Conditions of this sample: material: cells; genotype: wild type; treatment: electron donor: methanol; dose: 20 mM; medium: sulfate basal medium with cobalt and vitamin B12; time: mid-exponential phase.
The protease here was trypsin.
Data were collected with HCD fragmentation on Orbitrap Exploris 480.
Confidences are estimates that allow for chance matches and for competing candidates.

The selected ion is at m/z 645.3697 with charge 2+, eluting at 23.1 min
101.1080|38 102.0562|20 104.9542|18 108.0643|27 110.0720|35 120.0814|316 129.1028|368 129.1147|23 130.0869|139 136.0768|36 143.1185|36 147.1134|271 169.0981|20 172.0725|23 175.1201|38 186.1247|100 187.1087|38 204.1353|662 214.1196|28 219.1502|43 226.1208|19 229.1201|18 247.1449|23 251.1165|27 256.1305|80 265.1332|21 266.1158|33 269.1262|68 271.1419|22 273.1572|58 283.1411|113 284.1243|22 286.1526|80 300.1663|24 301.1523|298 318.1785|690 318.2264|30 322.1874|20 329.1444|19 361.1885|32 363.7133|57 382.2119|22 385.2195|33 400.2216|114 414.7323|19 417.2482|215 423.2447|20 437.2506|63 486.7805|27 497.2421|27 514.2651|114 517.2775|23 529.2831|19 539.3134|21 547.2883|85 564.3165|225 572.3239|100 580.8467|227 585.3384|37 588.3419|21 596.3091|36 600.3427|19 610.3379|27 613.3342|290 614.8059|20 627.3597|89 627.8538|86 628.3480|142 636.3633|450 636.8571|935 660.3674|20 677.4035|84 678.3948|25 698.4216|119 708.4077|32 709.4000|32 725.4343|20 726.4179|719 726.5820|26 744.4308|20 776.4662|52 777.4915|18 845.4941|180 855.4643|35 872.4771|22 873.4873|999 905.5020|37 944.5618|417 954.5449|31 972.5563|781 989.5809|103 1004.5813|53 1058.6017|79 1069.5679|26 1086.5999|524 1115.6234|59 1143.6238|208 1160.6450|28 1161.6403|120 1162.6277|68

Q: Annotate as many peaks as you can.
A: 873.49 is b7 | 636.86 is precursor-NH3 2+ | 972.56 is b8 | 726.42 is b6 | 318.18 is y3 | 204.14 is y2 | 1086.60 is b9 | 636.36 is precursor-H2O 2+ | 944.56 is a8 | 129.10 is y1-H2O | 120.08 is imm(F) | 301.15 is y3-NH3 | 613.33 is b5 | 147.11 is y1 | 580.85 is y10 2+ | 564.32 is y5 | 417.25 is y4 | 1143.62 is b10 | 845.49 is a7 | 130.09 is y1-NH3 | 698.42 is a6 | 400.22 is y4-NH3 | 514.27 is b4 | 186.12 is y2-H2O | 547.29 is y5-NH3 | 677.40 is y6 | 286.15 is b2 | 1058.60 is a9 | 269.13 is b2-NH3 | 437.25 is b7 2+ | 1115.62 is a10 | 363.71 is b6 2+ | 1004.58 is y9 | 776.47 is y7 | 219.15 is int. FV-CO | 101.11 is imm(K) | 187.11 is y2-NH3 | 585.34 is a5 | 596.31 is b5-NH3 | 385.22 is b3 | 361.19 is int. FVN | 708.41 is b6-H2O | 954.54 is b8-H2O | 214.12 is int. VN | 497.24 is b4-NH3 | 486.78 is b8 2+ | 1069.57 is b9-NH3 | 300.17 is y3-H2O | 247.14 is int. FV | 129.11 is imm(R) | 172.07 is int. NG | 271.14 is int. VNG | 102.06 is a1 | 229.12 is int. VE

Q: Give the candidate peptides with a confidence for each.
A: ERVEVIFVNGK, probability 0.99

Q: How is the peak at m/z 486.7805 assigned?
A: The peak at m/z 486.7805 belongs to b8 2+, i.e. the first 8 residues (ERVEVIFV), charge 2+.

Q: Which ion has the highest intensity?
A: The ion b7 accounts for m/z 873.4873: the first 7 residues (ERVEVIF), charge 1+.

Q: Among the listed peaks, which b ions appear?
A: b2, b3, b4, b5, b6, b7, b8, b9 and b10.

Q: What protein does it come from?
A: Thiamine S protein (C3Y92_00785, A0A4P6HFC4, Solidesulfovibrio carbinolicus), residues 48 to 58.